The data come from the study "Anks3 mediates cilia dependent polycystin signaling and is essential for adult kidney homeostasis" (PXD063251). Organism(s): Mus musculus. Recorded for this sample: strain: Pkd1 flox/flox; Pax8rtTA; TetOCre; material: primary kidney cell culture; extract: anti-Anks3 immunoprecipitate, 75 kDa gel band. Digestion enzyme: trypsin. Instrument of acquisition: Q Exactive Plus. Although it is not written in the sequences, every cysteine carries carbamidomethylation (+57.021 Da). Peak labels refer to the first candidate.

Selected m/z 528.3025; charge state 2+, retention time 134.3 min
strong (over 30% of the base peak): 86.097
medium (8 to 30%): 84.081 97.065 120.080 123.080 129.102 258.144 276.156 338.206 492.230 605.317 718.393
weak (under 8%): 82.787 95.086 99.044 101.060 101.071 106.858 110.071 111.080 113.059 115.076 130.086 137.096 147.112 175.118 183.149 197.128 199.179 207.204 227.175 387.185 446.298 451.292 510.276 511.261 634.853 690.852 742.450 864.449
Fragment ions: 147.112 is y1 +K; 276.156 is y2 +E; 492.230 is y4 +SE; 605.317 is y5 +L; 718.393 is y6 +L; 338.206 is b3 +[-17.0265]-QLL; 451.292 is b4 +L; 129.102 is y1-H2O; 130.086 is y1-NH3; 258.144 is y2-H2O; 387.185 is y3-H2O; 197.128 is a2; 199.179 is int LL-CO; 227.175 is int LL; 84.081 is imm(K-NH3); 86.097 is imm(L/I); 101.071 is imm(Q)
Best hit: [-17.0265]-QLLLLSEEK
ID confidence: high, 99%
Molecular formula: C48H82N10O16
Theoretical neutral mass: 1054.5910 Da
Error: -0.5 ppm
Bonds covered: 5 of 8
Protein match: Protein Hook homolog 2 (Hook2, Q7TMK6)
Species: Mus musculus
Residues whose order the peaks leave open: Q1-L3, S6-E7